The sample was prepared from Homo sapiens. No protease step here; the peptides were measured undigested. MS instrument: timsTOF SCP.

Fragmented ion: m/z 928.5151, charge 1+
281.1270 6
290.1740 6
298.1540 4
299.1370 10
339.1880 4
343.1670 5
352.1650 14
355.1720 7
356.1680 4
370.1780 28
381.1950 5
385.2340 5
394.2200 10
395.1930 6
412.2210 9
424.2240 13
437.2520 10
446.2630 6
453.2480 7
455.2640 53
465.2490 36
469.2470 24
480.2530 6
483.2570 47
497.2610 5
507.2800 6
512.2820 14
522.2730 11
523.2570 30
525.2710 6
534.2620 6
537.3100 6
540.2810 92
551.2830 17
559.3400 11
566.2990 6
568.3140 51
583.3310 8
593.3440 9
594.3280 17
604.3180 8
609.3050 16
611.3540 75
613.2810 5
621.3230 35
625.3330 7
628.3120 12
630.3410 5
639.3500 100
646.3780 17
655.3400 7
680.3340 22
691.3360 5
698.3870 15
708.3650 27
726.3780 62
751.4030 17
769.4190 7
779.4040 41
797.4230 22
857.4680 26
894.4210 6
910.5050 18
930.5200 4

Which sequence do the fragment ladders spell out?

The neutral mass of the precursor (m/z 928.5151, 1+) is 927.508 Da.

y ions in order from the C-terminus, measured from water plus a proton (19.018):
y ion 290.1740: +271.1562 = a gap, not read here
y ion 446.2630: +156.0890 = maybe R, or G + V; order not shown
y ion 559.3400: +113.0770 = L/I
y ion 646.3780: +87.0380 = S
y ion 857.4680: +211.0900 = maybe N + P; order not shown
From: last y ion; to: whole peptide (MH+); difference: 71.05 = A

The b ladder begins at 1.007 (a proton) and is read from the N-terminus:
b ion 370.1780: +369.1707 = a gap, not read here
b ion 483.2570: +113.0790 = L/I
b ion 540.2810: +57.0240 = G
b ion 639.3500: +99.0690 = V
b ion 726.3780: +87.0280 = S
b ion 797.4230: +71.0450 = A
Difference between MH+ less water and the last b ion: 113.08 = L/I

Combined: A{211.0900}SLGVSAL. These steps give only the mass of each gap. Each L may be isoleucine.

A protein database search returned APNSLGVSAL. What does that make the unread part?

PN weighs 211.096, for the gap of 211.0900.
Whole peptide: calculated 927.503 Da, measured 927.508.

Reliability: 99%
Assignments: 290.1740 (y3 +SAL) | 446.2630 (y5 +GV) | 559.3400 (y6 +L) | 646.3780 (y7 +S) | 857.4680 (y9 +PN) | 370.1780 (b4) | 483.2570 (b5 +L) | 540.2810 (b6 +G) | 639.3500 (b7 +V) | 726.3780 (b8 +S) | 797.4230 (b9 +A) | 465.2490 (b5-H2O) | 522.2730 (b6-H2O) | 523.2570 (b6-NH3) | 621.3230 (b7-H2O) | 708.3650 (b8-H2O) | 779.4040 (b9-H2O) | 455.2640 (a5) | 512.2820 (a6) | 611.3540 (a7) | 698.3870 (a8) | 769.4190 (a9) | 910.5050 (prec-H2O) | 281.1270 (int PNS-H2O) | 299.1370 (int PNS) | 412.2210 (int PNSL) | 469.2470 (int PNSLG) | 568.3140 (int PNSLGV)